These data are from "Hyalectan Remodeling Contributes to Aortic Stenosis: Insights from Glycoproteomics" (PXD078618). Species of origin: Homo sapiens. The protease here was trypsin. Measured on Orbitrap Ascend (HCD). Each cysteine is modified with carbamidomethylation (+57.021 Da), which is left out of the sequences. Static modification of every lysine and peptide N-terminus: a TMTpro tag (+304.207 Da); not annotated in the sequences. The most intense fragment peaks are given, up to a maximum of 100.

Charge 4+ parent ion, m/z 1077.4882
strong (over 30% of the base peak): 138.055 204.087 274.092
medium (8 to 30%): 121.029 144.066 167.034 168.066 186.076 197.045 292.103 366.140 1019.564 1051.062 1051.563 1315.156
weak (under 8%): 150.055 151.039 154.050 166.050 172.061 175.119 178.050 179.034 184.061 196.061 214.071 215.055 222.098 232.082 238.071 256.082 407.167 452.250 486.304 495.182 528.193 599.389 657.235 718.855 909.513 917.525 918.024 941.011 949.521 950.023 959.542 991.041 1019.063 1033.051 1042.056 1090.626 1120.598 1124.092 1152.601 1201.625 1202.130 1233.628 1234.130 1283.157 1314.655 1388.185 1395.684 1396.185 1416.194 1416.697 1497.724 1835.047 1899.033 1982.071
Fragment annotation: 175.119 y1; 486.304 y4; 599.389 y5; 1090.626 y10; 452.250 b1; 138.055 HexNAc fragment oxonium; 144.066 HexNAc fragment oxonium; 168.066 HexNAc-2H2O oxonium; 186.076 HexNAc-H2O oxonium; 204.087 HexNAc oxonium; 274.092 NeuAc-H2O oxonium; 292.103 NeuAc oxonium; 366.140 HexHexNAc oxonium; 528.193 Hex2HexNAc oxonium; 657.235 HexHexNAcNeuAc oxonium; 949.521 Y0++; 1051.062 Y1++; 1124.092 Y1+Fuc++; 1233.628 Y3++; 1314.655 Y4++; 1395.684 Y5++; 950.023 Y0++ M+1; 1051.563 Y1++ M+1; 1234.130 Y3++ M+1; 1315.156 Y4++ M+1; 1396.185 Y5++ M+1
Proposed peptides:
- M[+15.9949]IENGSLSFLPTLR, glycosylated (about 2409 Da of glycan, composition uncertain) (prob. 90%)